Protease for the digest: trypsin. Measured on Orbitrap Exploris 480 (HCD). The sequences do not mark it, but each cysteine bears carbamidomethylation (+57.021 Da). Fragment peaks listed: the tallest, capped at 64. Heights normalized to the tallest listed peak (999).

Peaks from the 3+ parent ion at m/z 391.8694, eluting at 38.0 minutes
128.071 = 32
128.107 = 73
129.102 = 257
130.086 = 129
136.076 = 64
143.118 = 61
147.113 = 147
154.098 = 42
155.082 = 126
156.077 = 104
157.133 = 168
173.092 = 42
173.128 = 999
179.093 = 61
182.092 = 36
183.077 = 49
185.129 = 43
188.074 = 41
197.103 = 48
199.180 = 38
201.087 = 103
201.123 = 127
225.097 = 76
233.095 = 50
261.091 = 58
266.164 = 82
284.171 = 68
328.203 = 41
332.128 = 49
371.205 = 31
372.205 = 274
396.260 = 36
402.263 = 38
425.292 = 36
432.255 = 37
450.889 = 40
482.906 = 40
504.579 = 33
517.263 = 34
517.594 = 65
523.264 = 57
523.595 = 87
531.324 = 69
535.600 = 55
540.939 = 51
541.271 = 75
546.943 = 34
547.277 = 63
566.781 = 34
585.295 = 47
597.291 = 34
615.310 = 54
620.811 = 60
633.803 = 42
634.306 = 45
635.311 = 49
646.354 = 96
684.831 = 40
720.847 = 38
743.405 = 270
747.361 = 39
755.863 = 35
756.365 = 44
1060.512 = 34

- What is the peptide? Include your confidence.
  1. MEAVPDVERK 0.99

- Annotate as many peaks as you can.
  147.113: y1 +K | 432.255: y3 +ER | 531.324: y4 +V | 266.164: y4^2 | 646.354: y5 +D | 743.405: y6 +P | 372.205: y6^2 | 261.091: b2 +ME | 332.128: b3 +A | 129.102: y1-18 | 130.086: y1-17 | 233.095: a2

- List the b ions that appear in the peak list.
  b2 and b3.

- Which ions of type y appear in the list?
  y1, y3, y4, y5 and y6.

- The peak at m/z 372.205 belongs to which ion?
  mz=372.205; ion=y6^2; description=the last 6 residues (PDVERK), charge 2+